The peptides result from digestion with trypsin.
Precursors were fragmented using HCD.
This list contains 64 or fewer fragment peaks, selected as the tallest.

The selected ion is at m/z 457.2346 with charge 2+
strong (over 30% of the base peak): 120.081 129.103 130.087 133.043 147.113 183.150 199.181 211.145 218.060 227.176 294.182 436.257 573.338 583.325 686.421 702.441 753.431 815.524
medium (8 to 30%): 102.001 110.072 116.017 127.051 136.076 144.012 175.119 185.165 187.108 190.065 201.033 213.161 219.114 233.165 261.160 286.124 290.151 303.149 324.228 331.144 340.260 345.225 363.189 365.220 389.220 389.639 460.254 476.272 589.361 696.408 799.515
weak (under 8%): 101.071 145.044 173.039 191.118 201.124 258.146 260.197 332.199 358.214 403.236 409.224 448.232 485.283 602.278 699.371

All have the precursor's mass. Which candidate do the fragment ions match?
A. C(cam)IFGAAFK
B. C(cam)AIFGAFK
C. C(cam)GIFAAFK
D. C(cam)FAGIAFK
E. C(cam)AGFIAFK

Choice C, C(cam)GIFAAFK.

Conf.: 99%
Annotated peaks: 120.08 is imm F, 129.10 is y1-H2O, 130.09 is y1-NH3, 133.04 is a1, 147.11 is y1, 190.07 is a2, 218.06 is b2, 290.15 is FAA internal, 294.18 is y2, 303.15 is a3, 331.14 is b3, 332.20 is IFA internal, 365.22 is y3, 389.22 is GIFA internal, 403.24 is IFAA internal, 436.26 is y4, 448.23 is precursor-H2O^2, 583.33 is y5, 602.28 is b6-H2O, 696.41 is y6, 753.43 is y7